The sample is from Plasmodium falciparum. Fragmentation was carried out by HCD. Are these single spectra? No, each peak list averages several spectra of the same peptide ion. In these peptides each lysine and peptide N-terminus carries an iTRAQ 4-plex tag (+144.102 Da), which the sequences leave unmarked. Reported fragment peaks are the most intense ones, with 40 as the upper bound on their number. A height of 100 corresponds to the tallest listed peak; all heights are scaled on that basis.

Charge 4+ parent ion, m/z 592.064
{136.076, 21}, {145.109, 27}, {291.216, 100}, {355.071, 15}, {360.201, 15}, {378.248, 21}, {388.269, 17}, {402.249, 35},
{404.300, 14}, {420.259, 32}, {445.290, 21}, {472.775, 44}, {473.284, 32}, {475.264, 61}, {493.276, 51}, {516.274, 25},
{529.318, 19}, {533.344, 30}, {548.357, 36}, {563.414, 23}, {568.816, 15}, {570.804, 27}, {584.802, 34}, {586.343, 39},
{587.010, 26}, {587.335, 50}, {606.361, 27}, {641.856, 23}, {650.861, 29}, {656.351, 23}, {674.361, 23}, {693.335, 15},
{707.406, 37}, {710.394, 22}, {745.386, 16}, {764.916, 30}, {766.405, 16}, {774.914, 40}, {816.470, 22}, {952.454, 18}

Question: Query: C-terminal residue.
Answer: Lysine (K).

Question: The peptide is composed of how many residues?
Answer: It contains 16 residues.

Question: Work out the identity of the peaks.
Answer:
291.216,y1
563.414,y2
472.775,y5 2+
529.318,y6 2+
586.343,y7 2+
650.861,y8 2+
707.406,y9 2+
764.916,y10 2+
360.201,b2
473.284,b3
587.335,b4
674.361,b5
952.454,b7
641.856,y8-H2O 2+
656.351,b5-H2O
445.290,a3
402.249,EK internal
136.076,Imm-Y
145.109,tag ion

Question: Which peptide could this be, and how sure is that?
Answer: TNINSYDIENIHDEKK 99%

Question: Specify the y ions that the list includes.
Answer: y1, y2, y5, y6, y7, y8, y9 and y10.